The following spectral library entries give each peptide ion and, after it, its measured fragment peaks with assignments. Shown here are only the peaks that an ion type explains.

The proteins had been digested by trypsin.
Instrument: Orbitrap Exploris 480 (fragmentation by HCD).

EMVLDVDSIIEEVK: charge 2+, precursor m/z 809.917
(129.102,34) [y(1)-H2O],
(130.086,11) [y(1)-NH3],
(147.113,19) [y(1)],
(185.165,21) [internal VL-CO],
(201.123,12) [internal SI],
(213.160,12) [internal VL],
(229.118,11) [internal LD],
(233.096,66) [a(2)],
(243.080,15) [b(2)-H2O],
(246.181,11) [y(2)],
(261.091,100) [b(2)],
(328.187,21) [internal VLD],
(342.148,25) [b(3)-H2O],
(360.159,32) [b(3)],
(504.266,23) [y(4)],
(617.351,27) [y(5)],
(817.467,25) [y(7)],
(932.493,46) [y(8)],
(1031.562,33) [y(9)],
(1146.589,69) [y(10)],
(1259.673,52) [y(11)],
(1358.740,12) [y(12)]
Match confidence: very high, 99%